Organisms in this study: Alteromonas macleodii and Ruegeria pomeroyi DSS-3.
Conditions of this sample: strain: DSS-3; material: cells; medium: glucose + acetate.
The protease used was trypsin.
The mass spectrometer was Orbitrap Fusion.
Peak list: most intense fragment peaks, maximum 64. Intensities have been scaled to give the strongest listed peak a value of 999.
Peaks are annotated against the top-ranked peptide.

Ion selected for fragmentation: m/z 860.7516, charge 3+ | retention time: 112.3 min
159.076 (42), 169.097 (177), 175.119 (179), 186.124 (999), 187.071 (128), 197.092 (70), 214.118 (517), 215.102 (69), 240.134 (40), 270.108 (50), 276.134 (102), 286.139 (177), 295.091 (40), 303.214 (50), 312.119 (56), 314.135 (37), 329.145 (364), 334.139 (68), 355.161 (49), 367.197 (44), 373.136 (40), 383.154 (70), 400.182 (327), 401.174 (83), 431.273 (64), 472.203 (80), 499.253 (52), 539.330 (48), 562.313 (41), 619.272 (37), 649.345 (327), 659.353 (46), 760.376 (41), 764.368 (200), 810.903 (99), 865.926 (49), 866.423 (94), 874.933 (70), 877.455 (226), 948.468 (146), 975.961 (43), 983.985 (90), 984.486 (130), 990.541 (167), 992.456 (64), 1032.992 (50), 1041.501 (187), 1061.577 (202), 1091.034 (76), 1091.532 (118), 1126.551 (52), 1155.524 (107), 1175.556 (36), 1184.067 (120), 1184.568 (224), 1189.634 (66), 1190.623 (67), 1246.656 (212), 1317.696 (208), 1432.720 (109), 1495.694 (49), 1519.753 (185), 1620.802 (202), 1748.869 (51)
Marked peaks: {"175.119": "y1", "303.214": "y2", "431.273": "y3", "562.313": "y4", "649.345": "y5", "764.368": "y6", "877.455": "y7", "990.541": "y8", "1061.577": "y9", "1189.634": "y10", "1246.656": "y11", "1317.696": "y12", "659.353": "y12++", "1432.720": "y13", "1519.753": "y14", "760.376": "y14++", "1620.802": "y15", "810.903": "y15++", "1748.869": "y16", "874.933": "y16++", "948.468": "y17++", "983.985": "y18++", "1041.501": "y19++", "1091.034": "y20++", "1126.551": "y21++", "1184.067": "y22++", "214.118": "b2", "329.145": "b3", "400.182": "b4", "499.253": "b5", "865.926": "y16-H2O++", "866.423": "y16-NH3++", "1032.992": "y19-NH3++", "1175.556": "y22-NH3++", "197.092": "b2-NH3", "312.119": "b3-NH3", "383.154": "b4-NH3", "186.124": "a2", "159.076": "DA-CO internal", "187.071": "DA internal", "215.102": "VD internal", "276.134": "FQ internal", "286.139": "VDA internal", "334.139": "DAF internal", "984.486": "y18++ isotope", "1091.532": "y20++ isotope", "1184.568": "y22++ isotope"}
Rank 1: NVDAVDAFQTSDAGQALLDSMQKR 99%
Modifications: none; Elemental formula: C107H174N32O40S; Calculated mass: 2579.2286 Da; Matched intensity: 87%; Bonds covered: 22 of 23; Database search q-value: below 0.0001; Protein match: TRAP transporter solute receptor, DctP family (SPO2628, Q5LQ68); Species: Ruegeria pomeroyi; Order not fixed by the main ion series: N1-V2